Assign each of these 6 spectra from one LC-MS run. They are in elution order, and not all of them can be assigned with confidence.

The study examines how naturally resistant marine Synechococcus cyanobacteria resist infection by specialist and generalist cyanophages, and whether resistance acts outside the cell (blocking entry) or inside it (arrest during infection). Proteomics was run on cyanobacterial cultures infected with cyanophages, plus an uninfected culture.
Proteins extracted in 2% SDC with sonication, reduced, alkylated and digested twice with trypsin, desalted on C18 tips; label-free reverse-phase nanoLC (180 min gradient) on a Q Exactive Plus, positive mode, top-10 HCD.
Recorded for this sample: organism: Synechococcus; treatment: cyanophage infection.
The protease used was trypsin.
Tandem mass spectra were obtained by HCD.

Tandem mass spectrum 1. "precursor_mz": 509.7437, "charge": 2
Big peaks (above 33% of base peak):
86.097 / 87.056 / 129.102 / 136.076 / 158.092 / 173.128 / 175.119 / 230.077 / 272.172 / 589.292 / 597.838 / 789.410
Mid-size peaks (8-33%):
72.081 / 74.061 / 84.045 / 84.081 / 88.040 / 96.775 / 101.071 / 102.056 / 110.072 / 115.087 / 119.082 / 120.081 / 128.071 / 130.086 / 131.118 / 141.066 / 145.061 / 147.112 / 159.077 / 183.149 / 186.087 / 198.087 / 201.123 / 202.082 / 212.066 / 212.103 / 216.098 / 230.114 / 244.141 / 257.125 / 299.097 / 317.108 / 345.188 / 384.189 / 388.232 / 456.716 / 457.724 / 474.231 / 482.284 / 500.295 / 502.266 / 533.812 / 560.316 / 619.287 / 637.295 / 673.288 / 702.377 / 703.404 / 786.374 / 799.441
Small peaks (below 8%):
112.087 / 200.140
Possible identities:
  [Carbamidomethyl]-GDSISTEPR (60%)
  GD[Carbamidomethyl]SISTEPR (10%)
  none of these (30%)
Neutral mass: 1017.473 Da
Fragment matches, assuming the first: 86.097 [imm L/I]; 589.292 [y(5)]; 175.119 [y(1)]; 230.077 [b(2)]; 158.092 [y(1)-NH3]; 272.172 [y(2)]; 789.410 [y(7)]; 87.056 [a(1)]; 299.097 [b(3)-H2O]; 702.377 [y(6)]; 74.061 [imm T]; 84.045 [imm E-H2O]; 317.108 [b(3)]; 202.082 [a(2)]; 88.040 [imm D]; 384.189 [y(3)-NH3]; 502.266 [y(4)]; 212.066 [b(2)-H2O]; 102.056 [imm E]; 112.087 [imm R-NH3]

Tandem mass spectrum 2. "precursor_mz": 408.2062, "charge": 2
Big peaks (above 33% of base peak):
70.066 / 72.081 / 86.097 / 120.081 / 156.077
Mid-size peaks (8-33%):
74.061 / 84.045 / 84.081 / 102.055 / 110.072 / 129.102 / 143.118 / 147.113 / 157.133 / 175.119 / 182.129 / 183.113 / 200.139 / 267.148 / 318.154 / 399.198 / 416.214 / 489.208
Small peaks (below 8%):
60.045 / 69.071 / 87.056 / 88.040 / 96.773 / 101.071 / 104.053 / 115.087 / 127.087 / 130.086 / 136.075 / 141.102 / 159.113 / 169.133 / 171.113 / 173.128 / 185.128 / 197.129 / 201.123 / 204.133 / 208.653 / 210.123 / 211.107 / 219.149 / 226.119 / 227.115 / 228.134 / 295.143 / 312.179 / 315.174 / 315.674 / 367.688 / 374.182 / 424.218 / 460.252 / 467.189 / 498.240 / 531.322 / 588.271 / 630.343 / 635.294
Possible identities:
  QVVDFAH (75%)
  none of these (25%)
Neutral mass: 814.398 Da
Fragment matches: 120.081 [imm F]; 72.081 [imm V]; 156.077 [y(1)]; 110.072 [imm H]; 399.198 [p-H2O²⁺]; 489.208 [y(4)]; 200.139 [a(2)]; 84.045 [imm Q-NH3]; 101.071 [a(1)]; 227.115 [y(2)]; 588.271 [y(5)]; 374.182 [y(3)]; 210.123 [b(2)-H2O]; 211.107 [b(2)-NH3]; 228.134 [b(2)]; 88.040 [imm D]; 424.218 [b(4)-H2O]

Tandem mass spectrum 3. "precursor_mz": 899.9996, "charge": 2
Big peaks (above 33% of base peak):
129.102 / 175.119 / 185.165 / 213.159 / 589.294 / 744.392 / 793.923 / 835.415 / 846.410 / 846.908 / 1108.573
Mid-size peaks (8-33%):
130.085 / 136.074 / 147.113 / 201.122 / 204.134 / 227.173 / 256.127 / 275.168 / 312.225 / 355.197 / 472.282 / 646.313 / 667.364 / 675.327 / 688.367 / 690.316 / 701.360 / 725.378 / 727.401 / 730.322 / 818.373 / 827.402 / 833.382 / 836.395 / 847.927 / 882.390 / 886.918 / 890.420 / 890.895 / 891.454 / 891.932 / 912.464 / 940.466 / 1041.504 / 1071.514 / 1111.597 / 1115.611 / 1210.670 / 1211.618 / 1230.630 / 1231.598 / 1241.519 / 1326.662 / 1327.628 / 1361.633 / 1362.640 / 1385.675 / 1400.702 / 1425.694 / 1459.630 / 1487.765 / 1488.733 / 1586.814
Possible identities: unknown
Neutral mass: 1797.985 Da

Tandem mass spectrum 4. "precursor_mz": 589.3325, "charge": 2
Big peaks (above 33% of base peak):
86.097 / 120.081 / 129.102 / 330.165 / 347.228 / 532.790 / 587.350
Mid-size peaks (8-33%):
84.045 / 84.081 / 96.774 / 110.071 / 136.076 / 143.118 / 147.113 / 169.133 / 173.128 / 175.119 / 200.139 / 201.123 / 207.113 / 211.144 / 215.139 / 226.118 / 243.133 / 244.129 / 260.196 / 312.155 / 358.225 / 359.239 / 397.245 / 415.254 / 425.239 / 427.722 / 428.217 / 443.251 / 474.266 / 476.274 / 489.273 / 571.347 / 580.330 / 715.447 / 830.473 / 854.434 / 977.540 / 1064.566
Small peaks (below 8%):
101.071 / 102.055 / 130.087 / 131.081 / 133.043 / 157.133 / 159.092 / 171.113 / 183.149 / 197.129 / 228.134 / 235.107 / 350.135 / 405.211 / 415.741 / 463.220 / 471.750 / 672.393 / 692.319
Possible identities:
  ISFDKIDAIR (99%)
Mass error: +0.1 ppm; Intensity explained: 49%; Neutral mass: 1176.650 Da
Fragment matches: 86.097 [imm L/I]; 532.790 [y(9)²⁺]; 120.081 [imm F]; 587.350 [y(5)]; 489.273 [y(8)²⁺]; 175.119 [y(1)]; 201.123 [b(2)]; 474.266 [y(4)]; 173.128 [a(2)]; 830.473 [y(7)]; 715.447 [y(6)]; 359.239 [y(3)]; 84.081 [imm K-NH3]; 977.540 [y(8)]; 358.225 [y(6)²⁺]; 207.113 [internal SF-CO]; 1064.566 [y(9)]; 244.129 [internal DK]; 580.330 [p-H2O²⁺]; 415.741 [y(7)²⁺]; 235.107 [internal SF]; 463.220 [b(4)]; 350.135 [internal SFD]

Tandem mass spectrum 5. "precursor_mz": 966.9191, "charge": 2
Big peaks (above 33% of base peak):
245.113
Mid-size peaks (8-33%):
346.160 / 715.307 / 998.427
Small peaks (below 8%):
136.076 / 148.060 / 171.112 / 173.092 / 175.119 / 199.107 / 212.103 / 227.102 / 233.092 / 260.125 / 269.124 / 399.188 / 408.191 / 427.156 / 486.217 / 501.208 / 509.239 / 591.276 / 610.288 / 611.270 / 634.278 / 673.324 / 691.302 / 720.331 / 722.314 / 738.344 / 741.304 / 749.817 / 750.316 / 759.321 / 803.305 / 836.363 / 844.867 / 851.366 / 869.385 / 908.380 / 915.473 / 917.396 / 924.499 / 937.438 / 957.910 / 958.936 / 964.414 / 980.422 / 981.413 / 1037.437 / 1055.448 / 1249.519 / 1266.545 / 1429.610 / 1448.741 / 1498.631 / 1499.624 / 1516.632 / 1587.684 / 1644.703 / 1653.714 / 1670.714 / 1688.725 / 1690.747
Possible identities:
  FPYTTQMEGPNYSATPE (98%)
Mass error: -0.6 ppm; Intensity explained: 81%; Neutral mass: 1931.824 Da
Fragment matches: 245.113 [y(2)]; 346.160 [y(3)]; 998.427 [b(8)]; 136.076 [imm Y]; 1266.545 [b(11)]; 1055.448 [b(9)]; 869.385 [b(7)]; 738.344 [b(6)]; 1670.714 [b(15)-H2O]; 1688.725 [b(15)]; 851.366 [b(7)-H2O]; 1429.610 [b(12)]; 199.107 [internal TP]; 399.188 [y(4)-H2O]; 957.910 [p-H2O²⁺]; 148.060 [y(1)]; 212.103 [internal PN]; 269.124 [internal GPN]; 591.276 [internal PYTTQ]; 722.314 [internal PYTTQM]; 980.422 [b(8)-H2O]; 1587.684 [b(14)]; 486.217 [y(5)-H2O]; 173.092 [internal AT]; 634.278 [internal PNYSAT]; 1037.437 [b(9)-H2O]; 171.112 [internal TP-CO]; 509.239 [b(4)]; 408.191 [b(3)]; 1516.632 [b(13)]; 260.125 [internal SAT]; 917.396 [y(9)-H2O]; 1499.624 [b(13)-NH3]; 1249.519 [b(11)-NH3]; 1498.631 [b(13)-H2O]; 227.102 [y(2)-H2O]; 720.331 [b(6)-H2O]; 610.288 [b(5)]

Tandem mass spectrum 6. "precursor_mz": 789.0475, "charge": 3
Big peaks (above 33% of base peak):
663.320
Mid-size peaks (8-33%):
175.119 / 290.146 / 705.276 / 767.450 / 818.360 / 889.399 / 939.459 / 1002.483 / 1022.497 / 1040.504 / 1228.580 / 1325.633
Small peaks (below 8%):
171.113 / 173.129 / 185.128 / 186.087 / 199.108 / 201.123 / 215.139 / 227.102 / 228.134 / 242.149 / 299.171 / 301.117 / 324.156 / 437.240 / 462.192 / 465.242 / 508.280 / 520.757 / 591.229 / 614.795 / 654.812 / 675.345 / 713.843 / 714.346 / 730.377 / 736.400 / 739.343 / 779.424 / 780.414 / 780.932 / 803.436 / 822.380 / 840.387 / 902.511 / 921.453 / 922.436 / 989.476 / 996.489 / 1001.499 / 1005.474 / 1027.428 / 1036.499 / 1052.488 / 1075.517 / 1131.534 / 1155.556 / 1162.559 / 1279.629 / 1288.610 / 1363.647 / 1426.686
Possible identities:
  [Carbamidomethyl]-YKENFTVTPPEIALNEGDDR (45%)
  YK[Carbamidomethyl]ENFTVTPPEIALNEGDDR (20%)
  YKE[Carbamidomethyl]NFTVTPPEIALNEGDDR (5%)
  none of these (30%)
Neutral mass: 2364.121 Da
Fragment matches, assuming the first: 663.320 [y(12)²⁺]; 1040.504 [b(8)]; 1228.580 [y(11)]; 889.399 [y(8)]; 1325.633 [y(12)]; 818.360 [y(7)]; 705.276 [y(6)]; 175.119 [y(1)]; 290.146 [y(2)]; 1022.497 [b(8)-H2O]; 939.459 [b(7)]; 1002.483 [y(9)]; 324.156 [internal PPE]; 840.387 [b(6)]; 462.192 [y(4)]; 614.795 [y(11)²⁺]; 739.343 [b(5)]; 921.453 [b(7)-H2O]; 1131.534 [y(10)]; 822.380 [b(6)-H2O]; 171.113 [internal TP-CO]; 201.123 [internal TV]; 173.129 [internal TV-CO]; 437.240 [internal PPEI]; 508.280 [internal PPEIA]; 591.229 [y(5)]; 227.102 [internal PE]; 199.108 [internal TP]; 185.128 [internal IA]; 301.117 [internal NEG]; 922.436 [b(7)-NH3]; 228.134 [internal LN]; 714.346 [y(13)²⁺ isotope]; 1426.686 [y(13)]; 654.812 [y(12)-NH3²⁺]; 520.757 [b(8)²⁺]; 713.843 [y(13)²⁺]; 1363.647 [b(11)]; 299.171 [internal ALN]